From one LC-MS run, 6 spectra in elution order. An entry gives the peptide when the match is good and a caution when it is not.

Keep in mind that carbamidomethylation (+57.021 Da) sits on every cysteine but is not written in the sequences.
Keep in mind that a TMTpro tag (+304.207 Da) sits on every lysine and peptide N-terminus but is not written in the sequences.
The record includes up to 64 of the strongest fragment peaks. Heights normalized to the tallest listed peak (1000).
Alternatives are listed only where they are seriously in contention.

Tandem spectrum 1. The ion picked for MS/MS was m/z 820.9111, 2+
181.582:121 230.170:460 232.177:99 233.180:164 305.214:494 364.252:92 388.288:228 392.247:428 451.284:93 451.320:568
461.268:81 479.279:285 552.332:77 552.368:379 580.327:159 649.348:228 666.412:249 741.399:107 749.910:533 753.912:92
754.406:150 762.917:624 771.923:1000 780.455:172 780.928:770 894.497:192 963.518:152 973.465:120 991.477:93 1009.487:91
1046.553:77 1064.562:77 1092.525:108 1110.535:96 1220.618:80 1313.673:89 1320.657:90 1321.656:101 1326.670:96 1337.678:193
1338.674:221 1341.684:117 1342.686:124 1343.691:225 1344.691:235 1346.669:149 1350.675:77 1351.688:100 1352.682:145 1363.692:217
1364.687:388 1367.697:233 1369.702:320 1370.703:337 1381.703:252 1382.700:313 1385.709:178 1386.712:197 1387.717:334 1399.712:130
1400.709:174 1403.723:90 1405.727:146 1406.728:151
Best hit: SSTS[Phospho]NNNTK
Confidence in the match: very strong
Precursor mass error: +0.8 ppm
Annotated peaks: 305.214 [whole tag]; 364.252 [a1+]; 392.247 [b1+]; 451.284 [a2+]; 451.320 [y1+]; 461.268 [b2-H2O+]; 479.279 [b2+]; 552.332 [a3+]; 552.368 [y2+]; 580.327 [b3+]; 649.348 [b4-H3PO4+]; 666.412 [y3+]; 771.923 [prec-H3PO4++]; 780.455 [y4+]; 894.497 [y5+]; 963.518 [y6-H3PO4+]; 991.477 [b7-H3PO4+]; 1064.562 [y7-H3PO4+]; 1092.525 [b8-H3PO4+]

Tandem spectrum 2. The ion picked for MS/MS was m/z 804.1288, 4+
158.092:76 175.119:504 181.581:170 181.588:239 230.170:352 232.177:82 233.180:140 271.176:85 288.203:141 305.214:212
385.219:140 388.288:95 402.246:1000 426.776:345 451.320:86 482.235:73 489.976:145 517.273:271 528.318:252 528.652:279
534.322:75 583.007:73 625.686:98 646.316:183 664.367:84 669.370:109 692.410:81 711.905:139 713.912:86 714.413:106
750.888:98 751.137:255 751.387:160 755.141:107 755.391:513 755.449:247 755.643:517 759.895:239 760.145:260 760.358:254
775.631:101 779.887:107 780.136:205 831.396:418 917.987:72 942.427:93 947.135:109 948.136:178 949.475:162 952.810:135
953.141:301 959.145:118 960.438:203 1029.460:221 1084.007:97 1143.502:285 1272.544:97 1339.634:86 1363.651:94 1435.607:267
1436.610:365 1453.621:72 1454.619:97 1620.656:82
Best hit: KDNKS[Phospho]DYENS[Phospho]EANEDNIR
Confidence in the match: very strong
Precursor mass error: +0.5 ppm
Annotated peaks: 158.092 [y1-NH3+]; 175.119 [y1+]; 271.176 [y2-NH3+]; 288.203 [y2+]; 305.214 [whole tag]; 385.219 [y3-NH3+]; 402.246 [y3+]; 426.776 [b2++]; 517.273 [y4+]; 646.316 [y5+]; 760.358 [y6+]; 831.396 [y7+]; 942.427 [y8-H2O+]; 960.438 [y8+]; 1029.460 [y9-H3PO4+]; 1143.502 [y10-H3PO4+]; 1272.544 [y11-H3PO4+]; 1435.607 [y12-H3PO4+]; 1436.610 [y12-H3PO4+ 13C]

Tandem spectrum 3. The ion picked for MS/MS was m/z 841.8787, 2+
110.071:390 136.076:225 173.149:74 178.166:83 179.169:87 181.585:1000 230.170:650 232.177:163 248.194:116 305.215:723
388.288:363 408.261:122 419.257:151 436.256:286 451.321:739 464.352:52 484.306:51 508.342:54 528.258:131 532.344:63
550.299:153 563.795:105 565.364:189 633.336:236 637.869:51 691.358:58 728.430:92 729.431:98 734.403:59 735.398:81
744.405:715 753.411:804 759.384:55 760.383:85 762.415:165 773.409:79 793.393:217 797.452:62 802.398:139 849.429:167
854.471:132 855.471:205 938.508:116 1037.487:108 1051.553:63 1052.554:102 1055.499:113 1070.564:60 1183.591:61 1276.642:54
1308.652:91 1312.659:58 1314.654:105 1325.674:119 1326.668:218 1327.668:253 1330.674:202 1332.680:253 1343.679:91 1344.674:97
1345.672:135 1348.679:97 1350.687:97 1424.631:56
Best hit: MNT[Phospho]GS[Phospho]YNK
Confidence in the match: very strong
Precursor mass error: -0.3 ppm
Annotated peaks: 136.076 [imm. Y]; 305.215 [whole tag]; 408.261 [a1+]; 436.256 [b1+]; 451.321 [y1+]; 550.299 [b2+]; 565.364 [y2+]; 633.336 [b3-H3PO4+]; 728.430 [y3+]; 797.452 [y4-H3PO4+]; 854.471 [y5-H3PO4+]

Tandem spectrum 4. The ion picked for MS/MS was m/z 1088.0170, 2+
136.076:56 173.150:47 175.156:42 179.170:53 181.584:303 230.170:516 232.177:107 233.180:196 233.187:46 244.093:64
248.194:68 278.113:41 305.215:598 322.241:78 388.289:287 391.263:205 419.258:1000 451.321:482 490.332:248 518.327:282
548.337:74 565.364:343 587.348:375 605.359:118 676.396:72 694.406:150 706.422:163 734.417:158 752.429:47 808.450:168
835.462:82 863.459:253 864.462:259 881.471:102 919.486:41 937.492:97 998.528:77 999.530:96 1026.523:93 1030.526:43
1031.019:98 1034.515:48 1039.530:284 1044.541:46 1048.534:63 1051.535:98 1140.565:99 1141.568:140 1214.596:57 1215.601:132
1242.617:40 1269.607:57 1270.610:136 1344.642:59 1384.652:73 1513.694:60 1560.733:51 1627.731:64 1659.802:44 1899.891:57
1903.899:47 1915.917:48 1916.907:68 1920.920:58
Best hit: NVS[Phospho]FEYNENENK
Confidence in the match: very strong
Precursor mass error: +0.7 ppm
Annotated peaks: 136.076 [imm. Y]; 244.093 [internal-NE]; 278.113 [internal-YN]; 305.215 [whole tag]; 391.263 [a1+]; 419.258 [b1+]; 451.321 [y1+]; 490.332 [a2+]; 518.327 [b2+]; 548.337 [y2-NH3+]; 565.364 [y2+]; 587.348 [b3-H3PO4+]; 676.396 [y3-H2O+]; 694.406 [y3+]; 734.417 [b4-H3PO4+]; 808.450 [y4+]; 863.459 [b5-H3PO4+]; 864.462 [b5-H3PO4+ 13C]; 919.486 [y5-H2O+]; 937.492 [y5+]; 1026.523 [b6-H3PO4+]; 1034.515 [y6-NH3+]; 1051.535 [y6+]; 1140.565 [b7-H3PO4+]; 1141.568 [b7-H3PO4+ 13C]; 1214.596 [y7+]; 1269.607 [b8-H3PO4+]

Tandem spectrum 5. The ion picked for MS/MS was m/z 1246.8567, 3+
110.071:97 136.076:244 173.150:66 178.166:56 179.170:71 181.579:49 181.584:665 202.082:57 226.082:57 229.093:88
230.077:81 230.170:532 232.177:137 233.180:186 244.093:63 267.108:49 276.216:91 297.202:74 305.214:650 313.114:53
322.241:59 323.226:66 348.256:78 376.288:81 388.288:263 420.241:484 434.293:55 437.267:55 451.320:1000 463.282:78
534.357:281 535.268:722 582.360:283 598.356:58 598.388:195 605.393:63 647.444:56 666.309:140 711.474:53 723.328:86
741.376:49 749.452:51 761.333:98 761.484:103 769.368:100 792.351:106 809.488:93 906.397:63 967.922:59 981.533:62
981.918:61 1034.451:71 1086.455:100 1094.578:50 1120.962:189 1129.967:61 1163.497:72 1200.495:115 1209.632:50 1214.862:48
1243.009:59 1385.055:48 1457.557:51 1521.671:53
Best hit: DDMGS[Phospho]NQESRDYNYYDENSM[Oxidation]DNIMK
Confidence in the match: very strong
Precursor mass error: +0.8 ppm
Annotated peaks: 136.076 [imm. Y]; 305.214 [whole tag]; 420.241 [b1+]; 434.293 [y1-NH3+]; 451.320 [y1+]; 535.268 [b2+]; 582.360 [y2+]; 666.309 [b3+]; 723.328 [b4+]; 761.333 [b11-H3PO4++]; 792.351 [b5-H3PO4+]; 809.488 [y4+]; 906.397 [b6-H3PO4+]; 1034.451 [b7-H3PO4+]; 1094.578 [y7-CH4SO+]; 1163.497 [b8-H3PO4+]

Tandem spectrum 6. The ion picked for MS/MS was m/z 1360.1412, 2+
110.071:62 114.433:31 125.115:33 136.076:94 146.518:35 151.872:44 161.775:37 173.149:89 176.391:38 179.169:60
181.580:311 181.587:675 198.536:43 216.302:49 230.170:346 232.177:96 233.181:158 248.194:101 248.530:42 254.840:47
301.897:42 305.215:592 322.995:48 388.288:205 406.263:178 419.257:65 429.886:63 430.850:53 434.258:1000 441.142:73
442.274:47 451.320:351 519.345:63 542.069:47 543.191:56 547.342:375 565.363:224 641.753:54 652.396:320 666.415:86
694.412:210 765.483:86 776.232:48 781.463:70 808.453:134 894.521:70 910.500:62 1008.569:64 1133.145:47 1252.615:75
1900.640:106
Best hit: EIFNTNNDEYS[Phospho]NEISNK
Confidence in the match: moderate
Not ruled out: EIFNTNNDEY[Phospho]SNEISNK - very weak
Localization is not certain.
Annotated peaks under the best match: 136.076 [imm. Y]; 305.215 [whole tag]; 406.263 [a1+]; 434.258 [b1+]; 451.320 [y1+]; 519.345 [a2+]; 547.342 [b2+]; 565.363 [y2+]; 652.396 [y3+]; 666.415 [a3+]; 694.412 [b3+]; 765.483 [y4+]; 808.453 [b4+]; 894.521 [y5+]; 1008.569 [y6+]; 1252.615 [b8+]

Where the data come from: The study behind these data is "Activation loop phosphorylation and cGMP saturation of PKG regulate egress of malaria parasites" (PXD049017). Organism: Plasmodium falciparum 3D7. Enzyme: trypsin. Fragmentation by HCD; spectra measured on Orbitrap Eclipse.